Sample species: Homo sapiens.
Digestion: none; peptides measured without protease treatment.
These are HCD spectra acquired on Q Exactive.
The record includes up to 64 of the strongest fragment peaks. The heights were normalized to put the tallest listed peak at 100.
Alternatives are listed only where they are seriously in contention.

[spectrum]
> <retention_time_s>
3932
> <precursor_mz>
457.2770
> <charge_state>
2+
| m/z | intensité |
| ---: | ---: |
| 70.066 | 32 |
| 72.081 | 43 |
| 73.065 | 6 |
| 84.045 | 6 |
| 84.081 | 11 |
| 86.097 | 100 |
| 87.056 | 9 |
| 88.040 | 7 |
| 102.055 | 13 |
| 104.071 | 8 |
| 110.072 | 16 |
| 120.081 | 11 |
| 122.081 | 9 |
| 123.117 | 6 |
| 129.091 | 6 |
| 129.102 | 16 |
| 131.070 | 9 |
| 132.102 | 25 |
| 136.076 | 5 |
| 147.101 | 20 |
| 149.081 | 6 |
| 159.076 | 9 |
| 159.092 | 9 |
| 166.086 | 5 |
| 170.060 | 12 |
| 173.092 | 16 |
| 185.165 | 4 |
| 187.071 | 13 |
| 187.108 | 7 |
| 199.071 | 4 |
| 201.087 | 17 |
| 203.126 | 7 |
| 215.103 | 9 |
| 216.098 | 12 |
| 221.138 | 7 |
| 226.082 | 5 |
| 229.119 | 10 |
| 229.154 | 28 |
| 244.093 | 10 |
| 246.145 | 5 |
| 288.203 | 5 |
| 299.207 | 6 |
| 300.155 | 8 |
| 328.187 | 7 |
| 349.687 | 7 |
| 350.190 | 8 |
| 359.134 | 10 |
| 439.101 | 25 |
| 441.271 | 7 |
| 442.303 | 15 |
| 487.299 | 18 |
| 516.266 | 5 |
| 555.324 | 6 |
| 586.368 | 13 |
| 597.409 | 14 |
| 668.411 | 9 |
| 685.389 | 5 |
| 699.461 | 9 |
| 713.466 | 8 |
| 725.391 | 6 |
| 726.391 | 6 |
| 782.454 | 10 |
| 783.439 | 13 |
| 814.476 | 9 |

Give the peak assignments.
y1 +L 132.102; y2 +R 288.203; y4 +QA 487.299; y5 +V 586.368; y7 +DL 814.476; b2 +VD 215.103; b3 +L 328.187; b7 782.454; a2 187.108; Imm-V 72.081; Imm-Q-NH3 84.045; Imm-L/I 86.097; Imm-D 88.040

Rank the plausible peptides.
#1 VDLVQARL (98%)

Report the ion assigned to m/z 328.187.
m/z 328.187 = b3; the first 3 residues (VDL), charge 1+.